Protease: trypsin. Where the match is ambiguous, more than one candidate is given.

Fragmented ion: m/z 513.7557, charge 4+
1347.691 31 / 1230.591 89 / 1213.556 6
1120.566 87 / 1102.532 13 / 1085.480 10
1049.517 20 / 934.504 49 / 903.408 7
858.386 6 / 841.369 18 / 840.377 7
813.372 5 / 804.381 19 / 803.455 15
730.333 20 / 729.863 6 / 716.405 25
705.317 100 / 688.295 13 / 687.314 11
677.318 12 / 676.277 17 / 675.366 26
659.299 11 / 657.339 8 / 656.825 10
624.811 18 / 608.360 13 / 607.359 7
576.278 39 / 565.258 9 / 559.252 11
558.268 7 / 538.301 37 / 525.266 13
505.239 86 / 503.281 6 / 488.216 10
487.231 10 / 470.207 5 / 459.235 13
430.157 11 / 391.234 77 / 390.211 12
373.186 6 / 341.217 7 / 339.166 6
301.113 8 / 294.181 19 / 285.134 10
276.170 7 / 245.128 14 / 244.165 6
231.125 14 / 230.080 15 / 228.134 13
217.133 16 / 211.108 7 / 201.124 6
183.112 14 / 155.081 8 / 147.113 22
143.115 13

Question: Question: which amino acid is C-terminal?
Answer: K = lysine.

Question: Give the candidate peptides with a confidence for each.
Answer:
1. KFNDAEVQADMKHFPFK (confidence 99%)

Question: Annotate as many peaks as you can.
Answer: 147.113 (y1), 217.133 (internal-FP-28), 228.134 (internal-VQ), 245.128 (internal-FP), 276.170 (b2), 285.134 (internal-HF), 294.181 (y2), 301.113 (internal-NDA), 373.186 (b3-17), 390.211 (b3), 391.234 (y3), 430.157 (internal-NDAE), 459.235 (y7-17^2+), 487.231 (b4-18), 488.216 (b4-17), 505.239 (b4), 525.266 (y8^2+), 538.301 (y4), 558.268 (b5-18), 559.252 (b5-17), 576.278 (b5), 624.811 (y10^2+), 675.366 (y5), 687.314 (b6-18), 688.295 (b6-17), 705.317 (b6), 729.863 (y12-18^2+), 803.455 (y6), 804.381 (b7), 934.504 (y7), 1049.517 (y8), 1102.532 (y9-18), 1120.566 (y9), 1230.591 (y10-18), 1347.691 (y11)

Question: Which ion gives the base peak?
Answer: What appears at m/z 705.317 is b6, namely the first 6 residues (KFNDAE), charge 1+.

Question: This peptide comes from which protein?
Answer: Heat shock protein 70 (SMACR_08900, A0A8S8ZGZ7), residues 75 to 91.